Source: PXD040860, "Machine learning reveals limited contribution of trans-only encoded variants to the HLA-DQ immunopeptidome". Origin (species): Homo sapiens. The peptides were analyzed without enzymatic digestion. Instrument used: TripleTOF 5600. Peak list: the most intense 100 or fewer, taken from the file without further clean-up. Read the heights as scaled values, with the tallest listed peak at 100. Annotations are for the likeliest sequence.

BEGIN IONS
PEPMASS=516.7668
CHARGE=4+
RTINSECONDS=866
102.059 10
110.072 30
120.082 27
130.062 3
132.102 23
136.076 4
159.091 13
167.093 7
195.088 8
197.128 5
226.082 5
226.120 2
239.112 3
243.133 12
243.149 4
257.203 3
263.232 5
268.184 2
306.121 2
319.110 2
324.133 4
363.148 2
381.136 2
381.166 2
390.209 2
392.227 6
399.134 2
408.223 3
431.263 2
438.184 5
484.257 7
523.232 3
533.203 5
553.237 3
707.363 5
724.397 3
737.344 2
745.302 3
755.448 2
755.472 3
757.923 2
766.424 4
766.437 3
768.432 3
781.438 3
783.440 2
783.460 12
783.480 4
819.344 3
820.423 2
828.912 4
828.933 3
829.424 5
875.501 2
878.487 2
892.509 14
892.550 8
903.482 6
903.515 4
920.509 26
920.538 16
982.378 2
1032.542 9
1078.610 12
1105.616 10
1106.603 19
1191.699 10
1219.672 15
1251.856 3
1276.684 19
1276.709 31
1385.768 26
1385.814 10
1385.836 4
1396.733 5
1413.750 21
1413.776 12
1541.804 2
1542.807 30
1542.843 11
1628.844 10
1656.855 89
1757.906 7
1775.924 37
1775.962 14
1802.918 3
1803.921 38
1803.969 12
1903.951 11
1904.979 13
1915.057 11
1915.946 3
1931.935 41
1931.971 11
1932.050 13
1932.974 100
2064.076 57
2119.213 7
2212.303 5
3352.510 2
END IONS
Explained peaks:
y1 +L: 132.102
y3 +FE: 408.223
b6: 783.460
b6²⁺: 392.227
b7 +H: 920.509
b8 +W: 1106.603
b9 +I: 1219.672
b10 +G: 1276.709
b11 +H: 1413.750
b11²⁺: 707.363
b12 +E: 1542.807
b13 +N: 1656.855
b13²⁺: 828.933
b14 +F: 1803.921
b15 +E: 1932.974
y2-H2O: 243.133
y3-H2O: 390.209
b2-NH3: 268.184
b6-NH3: 766.437
b7-NH3: 903.482
b11-NH3: 1396.733
b13-NH3²⁺: 820.423
b15-NH3: 1915.946
a2: 257.203
a6: 755.472
a8: 1078.610
a9: 1191.699
a11: 1385.768
a13: 1628.844
a14: 1775.924
a15: 1904.979
precursor²⁺: 1032.542
precursor: 2064.076
internal GH-CO: 167.093
internal GH: 195.088
internal GHE-H2O: 306.121
internal GHE: 324.133
imm. H: 110.072
imm. F: 120.082
imm. W: 159.091
b13²⁺ iso1: 829.424
Rank 1: RKRNVEHWIGHENFEL, firm
Modified residues: none
Error: -3.3 ppm
Share of listed intensity explained: 66%
Taxon: Homo sapiens
Residues the ladder does not order: R1-E6